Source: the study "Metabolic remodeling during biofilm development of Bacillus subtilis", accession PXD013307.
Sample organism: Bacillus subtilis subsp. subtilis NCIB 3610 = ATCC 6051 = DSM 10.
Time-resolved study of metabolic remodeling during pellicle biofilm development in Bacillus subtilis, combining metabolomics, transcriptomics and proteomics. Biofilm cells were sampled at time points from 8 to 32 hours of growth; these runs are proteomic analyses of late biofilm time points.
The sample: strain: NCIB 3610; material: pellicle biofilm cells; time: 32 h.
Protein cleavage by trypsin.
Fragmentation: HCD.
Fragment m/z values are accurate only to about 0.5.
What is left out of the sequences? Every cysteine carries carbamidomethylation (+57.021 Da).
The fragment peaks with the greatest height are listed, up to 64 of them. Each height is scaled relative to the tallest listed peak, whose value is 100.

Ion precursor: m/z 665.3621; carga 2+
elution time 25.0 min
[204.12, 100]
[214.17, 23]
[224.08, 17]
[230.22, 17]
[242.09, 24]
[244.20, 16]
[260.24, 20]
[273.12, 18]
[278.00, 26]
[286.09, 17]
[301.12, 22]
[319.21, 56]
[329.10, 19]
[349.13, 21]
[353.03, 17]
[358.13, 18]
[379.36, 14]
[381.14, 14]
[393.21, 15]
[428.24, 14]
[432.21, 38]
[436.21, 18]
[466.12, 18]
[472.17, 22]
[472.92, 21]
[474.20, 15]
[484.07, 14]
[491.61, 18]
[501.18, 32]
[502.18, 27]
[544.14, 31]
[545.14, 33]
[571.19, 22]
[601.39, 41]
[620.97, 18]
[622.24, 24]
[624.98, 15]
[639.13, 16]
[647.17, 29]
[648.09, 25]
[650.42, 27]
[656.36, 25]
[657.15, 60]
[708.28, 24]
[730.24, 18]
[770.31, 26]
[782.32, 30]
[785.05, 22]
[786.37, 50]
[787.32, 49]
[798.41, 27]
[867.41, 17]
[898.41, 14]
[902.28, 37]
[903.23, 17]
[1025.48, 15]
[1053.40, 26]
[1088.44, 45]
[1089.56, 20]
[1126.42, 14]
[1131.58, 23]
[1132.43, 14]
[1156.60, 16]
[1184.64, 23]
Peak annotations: 204.12: y2, 319.21: y3, 432.21: y4, 708.28: y6, 902.28: y8, 1088.44: y10, 601.39: y11++, 242.09: b2, 428.24: b4, 622.24: b6, 898.41: b8, 1126.42: b10, 224.08: b2-H2O, 214.17: a2, 545.14: y5 or y10++, 656.36: parent-H2O++, 657.15: parent-NH3++, 903.23: y8 isotope, 1089.56: y10 isotope
Suggested sequence: KIGEGHYILDGK, 0.99
Molecular formula: C60H96N16O18 | Error: +0.6 ppm | Taxon: Bacillus subtilis